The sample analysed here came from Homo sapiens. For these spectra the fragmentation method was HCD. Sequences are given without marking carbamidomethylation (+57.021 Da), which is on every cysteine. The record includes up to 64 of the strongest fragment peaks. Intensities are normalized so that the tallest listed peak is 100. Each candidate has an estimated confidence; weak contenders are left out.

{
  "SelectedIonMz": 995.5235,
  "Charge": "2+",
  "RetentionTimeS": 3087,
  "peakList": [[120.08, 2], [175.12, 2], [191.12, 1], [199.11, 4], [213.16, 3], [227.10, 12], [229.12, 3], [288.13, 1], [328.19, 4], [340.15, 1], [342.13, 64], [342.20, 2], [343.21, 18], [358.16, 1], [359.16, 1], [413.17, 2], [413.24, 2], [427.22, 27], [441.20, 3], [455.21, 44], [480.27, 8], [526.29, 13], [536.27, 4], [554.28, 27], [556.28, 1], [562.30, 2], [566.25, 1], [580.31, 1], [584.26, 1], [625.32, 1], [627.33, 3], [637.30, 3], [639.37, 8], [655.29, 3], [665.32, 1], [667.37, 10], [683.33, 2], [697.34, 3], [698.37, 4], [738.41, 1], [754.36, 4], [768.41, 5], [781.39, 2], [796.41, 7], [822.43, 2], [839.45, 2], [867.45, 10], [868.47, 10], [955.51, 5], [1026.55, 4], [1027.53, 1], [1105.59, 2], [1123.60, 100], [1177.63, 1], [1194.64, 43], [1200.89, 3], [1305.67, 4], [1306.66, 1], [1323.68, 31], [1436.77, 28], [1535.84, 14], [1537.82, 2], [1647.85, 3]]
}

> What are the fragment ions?
* 175.12 = y1
* 343.21 = y3
* 480.27 = y4
* 627.33 = y5
* 698.37 = y6
* 868.47 = y8
* 955.51 = y9
* 1026.55 = y10
* 1123.60 = y11
* 562.30 = y11 2+
* 1194.64 = y12
* 1323.68 = y13
* 1436.77 = y14
* 1535.84 = y15
* 227.10 = b2
* 342.13 = b3
* 455.21 = b4
* 554.28 = b5
* 667.37 = b6
* 796.41 = b7
* 867.45 = b8
* 1647.85 = b16
* 1105.59 = y11-H2O
* 1305.67 = y13-H2O
* 1306.66 = y13-NH3
* 536.27 = b5-H2O
* 199.11 = a2
* 427.22 = a4
* 526.29 = a5
* 639.37 = a6
* 839.45 = a8
* 213.16 = internal IV
* 229.12 = internal DI
* 328.19 = internal DIV
* 340.15 = internal EDI-H2O
* 358.16 = internal EDI
* 413.24 = internal VLEA
* 120.08 = immonium F

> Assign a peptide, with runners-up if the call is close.
PEDIVLEAPASGLAFHPAR (near certain, 99%)